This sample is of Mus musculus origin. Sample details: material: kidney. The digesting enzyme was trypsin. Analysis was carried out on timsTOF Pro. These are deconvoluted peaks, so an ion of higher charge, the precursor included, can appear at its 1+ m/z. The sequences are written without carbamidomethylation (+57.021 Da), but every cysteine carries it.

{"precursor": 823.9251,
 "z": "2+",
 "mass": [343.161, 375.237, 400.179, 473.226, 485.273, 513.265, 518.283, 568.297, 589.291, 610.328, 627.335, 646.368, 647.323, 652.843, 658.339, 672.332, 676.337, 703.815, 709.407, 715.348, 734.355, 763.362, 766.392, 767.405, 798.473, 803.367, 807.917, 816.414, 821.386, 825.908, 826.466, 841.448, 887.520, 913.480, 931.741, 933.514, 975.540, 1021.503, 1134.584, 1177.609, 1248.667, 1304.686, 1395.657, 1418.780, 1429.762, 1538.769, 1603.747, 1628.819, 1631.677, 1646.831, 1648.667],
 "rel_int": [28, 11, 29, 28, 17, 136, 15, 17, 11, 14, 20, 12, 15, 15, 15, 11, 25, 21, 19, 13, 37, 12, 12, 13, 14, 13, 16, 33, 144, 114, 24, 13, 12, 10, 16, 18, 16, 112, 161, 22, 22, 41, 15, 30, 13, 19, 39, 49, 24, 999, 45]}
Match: DNLGIIK(lac)SSEEIEK
Confidence in the match: favoured
Precursor neutral mass: 1645.836 Da
Peaks accounted for:
343.161	b3
400.179	b4
485.273	a5
513.265	b5
518.283	y4
647.323	y5
652.843	y11++
734.355	y6
798.473	a7
803.367	y7-H2O
821.386	y7
826.466	b7
1021.503	y8
1134.584	y9
1304.686	y11